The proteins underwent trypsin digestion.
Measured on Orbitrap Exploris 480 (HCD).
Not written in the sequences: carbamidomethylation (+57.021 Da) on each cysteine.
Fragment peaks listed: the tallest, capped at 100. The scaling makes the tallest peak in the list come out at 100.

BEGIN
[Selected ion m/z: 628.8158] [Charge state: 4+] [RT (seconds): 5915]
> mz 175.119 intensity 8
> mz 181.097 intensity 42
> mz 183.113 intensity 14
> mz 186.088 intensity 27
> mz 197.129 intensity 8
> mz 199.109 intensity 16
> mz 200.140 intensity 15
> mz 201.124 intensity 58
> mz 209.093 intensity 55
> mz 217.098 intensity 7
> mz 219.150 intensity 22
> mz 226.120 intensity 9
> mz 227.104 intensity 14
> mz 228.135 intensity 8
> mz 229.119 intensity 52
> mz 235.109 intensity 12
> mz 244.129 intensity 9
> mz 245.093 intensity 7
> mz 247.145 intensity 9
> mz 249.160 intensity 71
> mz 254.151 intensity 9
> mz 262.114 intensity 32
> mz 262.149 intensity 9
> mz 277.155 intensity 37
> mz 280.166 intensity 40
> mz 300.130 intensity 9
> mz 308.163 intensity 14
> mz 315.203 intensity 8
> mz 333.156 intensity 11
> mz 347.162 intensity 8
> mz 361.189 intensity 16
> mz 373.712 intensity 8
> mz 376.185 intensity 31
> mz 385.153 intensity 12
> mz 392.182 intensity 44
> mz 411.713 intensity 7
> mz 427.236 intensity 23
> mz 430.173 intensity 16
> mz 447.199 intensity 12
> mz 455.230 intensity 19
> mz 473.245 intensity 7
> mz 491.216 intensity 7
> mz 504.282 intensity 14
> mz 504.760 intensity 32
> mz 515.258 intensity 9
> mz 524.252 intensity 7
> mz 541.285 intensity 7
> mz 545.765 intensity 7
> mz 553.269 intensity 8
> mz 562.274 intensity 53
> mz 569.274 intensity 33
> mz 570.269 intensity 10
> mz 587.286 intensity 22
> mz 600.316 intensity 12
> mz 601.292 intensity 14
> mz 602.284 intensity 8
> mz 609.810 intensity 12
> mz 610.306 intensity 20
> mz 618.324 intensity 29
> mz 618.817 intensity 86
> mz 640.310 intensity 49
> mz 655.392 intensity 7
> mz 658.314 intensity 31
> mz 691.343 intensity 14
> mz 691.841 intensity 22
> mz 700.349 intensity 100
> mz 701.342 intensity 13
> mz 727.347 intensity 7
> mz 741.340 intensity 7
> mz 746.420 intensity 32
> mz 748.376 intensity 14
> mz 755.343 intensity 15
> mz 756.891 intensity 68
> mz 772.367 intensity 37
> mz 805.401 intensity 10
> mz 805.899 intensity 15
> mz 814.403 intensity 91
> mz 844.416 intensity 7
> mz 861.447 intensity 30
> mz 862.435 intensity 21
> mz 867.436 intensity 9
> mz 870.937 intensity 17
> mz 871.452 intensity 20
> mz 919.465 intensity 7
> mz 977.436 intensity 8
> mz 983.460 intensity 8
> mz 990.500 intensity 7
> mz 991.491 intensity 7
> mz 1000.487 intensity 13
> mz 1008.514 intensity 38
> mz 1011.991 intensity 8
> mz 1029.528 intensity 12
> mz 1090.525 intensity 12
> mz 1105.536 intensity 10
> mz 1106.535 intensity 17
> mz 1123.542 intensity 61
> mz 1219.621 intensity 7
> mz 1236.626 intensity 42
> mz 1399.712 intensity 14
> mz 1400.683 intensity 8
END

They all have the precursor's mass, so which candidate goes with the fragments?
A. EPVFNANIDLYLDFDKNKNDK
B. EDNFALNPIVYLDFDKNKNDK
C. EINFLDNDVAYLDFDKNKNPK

Chosen: A (EPVFNANIDLYLDFDKNKNDK). For the b and y ions, the match counts are 22 for A, 14 for B and 0 for C.

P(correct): 0.99
Fragment assignments:
376.19: y3+
504.28: y4+
618.32: y5+
746.42: y6+
373.71: y6++
861.45: y7+
1008.51: y8+
504.76: y8++
1123.54: y9+
562.27: y9++
1236.63: y10+
618.82: y10++
700.35: y11++
756.89: y12++
814.40: y13++
870.94: y14++
227.10: b2+
473.25: b4+
587.29: b5+
658.31: b6+
772.37: b7+
1000.49: b9+
244.13: y2-H2O+
600.32: y5-H2O+
601.29: y5-NH3+
844.42: y7-NH3+
990.50: y8-H2O+
991.49: y8-NH3+
1105.54: y9-H2O+
553.27: y9-H2O++
609.81: y10-H2O++
610.31: y10-NH3++
691.34: y11-H2O++
691.84: y11-NH3++
748.38: y12-NH3++
805.40: y13-H2O++
805.90: y13-NH3++
862.44: y14-NH3++
919.47: y15-NH3++
1011.99: y17-NH3++
209.09: b2-H2O+
308.16: b3-H2O+
455.23: b4-H2O+
569.27: b5-H2O+
640.31: b6-H2O+
755.34: b7-NH3+
867.44: b8-H2O+
983.46: b9-NH3+
199.11: a2+
186.09: internal NA
197.13: internal PV
200.14: internal NI-CO
201.12: internal ID-CO
219.15: internal VF-CO
228.14: internal NI
229.12: internal ID
247.15: internal VF
249.16: internal LY-CO
277.16: internal LY
300.13: internal NAN
333.16: internal FNA
361.19: internal VFN
392.18: internal DLY
447.20: internal FNAN
491.22: internal LDFD